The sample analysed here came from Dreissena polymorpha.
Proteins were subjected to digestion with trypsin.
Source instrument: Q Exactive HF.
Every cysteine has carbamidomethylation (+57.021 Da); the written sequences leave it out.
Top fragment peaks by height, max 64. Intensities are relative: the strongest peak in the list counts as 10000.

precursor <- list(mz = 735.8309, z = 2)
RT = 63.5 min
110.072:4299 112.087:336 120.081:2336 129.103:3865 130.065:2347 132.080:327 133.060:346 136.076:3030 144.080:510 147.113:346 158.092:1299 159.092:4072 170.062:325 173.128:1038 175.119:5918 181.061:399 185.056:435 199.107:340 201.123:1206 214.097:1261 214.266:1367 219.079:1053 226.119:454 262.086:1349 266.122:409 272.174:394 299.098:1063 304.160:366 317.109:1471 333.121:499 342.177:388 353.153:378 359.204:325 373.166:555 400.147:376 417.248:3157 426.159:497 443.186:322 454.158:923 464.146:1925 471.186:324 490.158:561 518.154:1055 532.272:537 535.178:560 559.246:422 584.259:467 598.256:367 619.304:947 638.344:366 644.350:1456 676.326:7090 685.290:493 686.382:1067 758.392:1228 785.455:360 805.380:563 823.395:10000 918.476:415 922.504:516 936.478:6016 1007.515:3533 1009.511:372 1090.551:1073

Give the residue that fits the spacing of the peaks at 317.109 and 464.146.
Gap of 147.037 observed, consistent with residue mass 147.035 for methionine (M) with oxidation.

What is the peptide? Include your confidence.
DSNM(ox)ALFGSDLER, probability 99%

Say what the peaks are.
112.087 Imm-R-17, 120.081 Imm-F, 158.092 y1-17, 175.119 y1, 185.056 b2-18, 219.079 M(ox)A internal, 262.086 NM(ox) internal, 299.098 b3-18, 304.160 y2, 317.109 b3, 333.121 NM(ox)A internal, 400.147 b4-64, 417.248 y3, 464.146 b4, 471.186 b5-64, 518.154 b5-17, 532.272 y4, 535.178 b5, 619.304 y5, 676.326 y6, 805.380 y7-18, 823.395 y7, 918.476 y8-18, 936.478 y8, 1007.515 y9, 1090.551 y10-64

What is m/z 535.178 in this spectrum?
The signal at m/z 535.178 corresponds to b5, namely the first 5 residues (DSNMA), charge 1+.

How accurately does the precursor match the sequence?
theoretical_mz=735.8301; error=+1.1 ppm.

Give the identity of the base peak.
Peak at m/z 823.395, assigned y7: the last 7 residues (FGSDLER), charge 1+.

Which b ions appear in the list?
b3, b4 and b5.